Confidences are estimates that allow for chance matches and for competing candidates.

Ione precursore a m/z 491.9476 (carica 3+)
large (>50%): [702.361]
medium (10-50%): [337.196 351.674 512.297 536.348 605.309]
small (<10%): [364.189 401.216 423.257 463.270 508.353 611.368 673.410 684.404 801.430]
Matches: no peptide assigned

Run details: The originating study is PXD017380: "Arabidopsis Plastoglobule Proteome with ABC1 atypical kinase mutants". Origin (species): Arabidopsis thaliana. Recorded for this sample: strain: Col-0; time: 2.5 weeks growth; medium: soil, 16 hour photoperiod. The proteins had been digested by trypsin. These spectra were measured on Q Exactive.